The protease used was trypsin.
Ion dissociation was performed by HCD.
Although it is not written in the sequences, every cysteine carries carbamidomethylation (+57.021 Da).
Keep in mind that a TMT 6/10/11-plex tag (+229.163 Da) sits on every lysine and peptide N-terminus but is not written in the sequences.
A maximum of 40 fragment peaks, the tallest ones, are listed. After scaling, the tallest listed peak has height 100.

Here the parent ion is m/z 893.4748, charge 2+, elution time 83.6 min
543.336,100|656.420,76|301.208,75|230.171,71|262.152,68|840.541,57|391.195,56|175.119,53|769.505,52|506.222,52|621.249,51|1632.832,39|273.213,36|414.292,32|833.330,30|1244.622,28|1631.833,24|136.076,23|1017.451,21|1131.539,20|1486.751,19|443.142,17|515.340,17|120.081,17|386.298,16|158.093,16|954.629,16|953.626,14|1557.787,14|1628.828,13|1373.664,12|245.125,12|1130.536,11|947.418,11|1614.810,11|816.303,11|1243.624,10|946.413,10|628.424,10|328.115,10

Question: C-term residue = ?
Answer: It is arginine (R).

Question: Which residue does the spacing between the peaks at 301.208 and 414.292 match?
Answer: The residue matching the gap of 113.084 is leucine or isoleucine (L/I), residue mass 113.084.

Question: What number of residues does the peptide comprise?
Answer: The peptide has 14 residues.

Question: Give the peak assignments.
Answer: [(543.34, "b3"), (656.42, "b4"), (301.21, "b1"), (230.17, "intact tag"), (262.15, "y2"), (840.54, "b6"), (391.20, "y3"), (175.12, "y1"), (769.51, "b5"), (506.22, "y4"), (621.25, "y5"), (273.21, "a1"), (414.29, "b2"), (833.33, "y7"), (1017.45, "y9"), (443.14, "int(PDDD)"), (515.34, "a3"), (386.30, "a2"), (158.09, "y1-NH3"), (954.63, "b7 M+1"), (953.63, "b7"), (245.13, "y2-NH3"), (1130.54, "y10"), (947.42, "y8 M+1"), (816.30, "y7-NH3"), (1243.62, "y11"), (946.41, "y8"), (628.42, "a4"), (328.12, "int(PDD)")]

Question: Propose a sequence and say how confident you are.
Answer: ALELLALPDDDESR (secure, 99%)

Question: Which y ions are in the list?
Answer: y1, y2, y3, y4, y5, y7, y8, y9, y10 and y11.

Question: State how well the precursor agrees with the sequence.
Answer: Referenced to the computed m/z of 893.4752, the error is -0.5 ppm.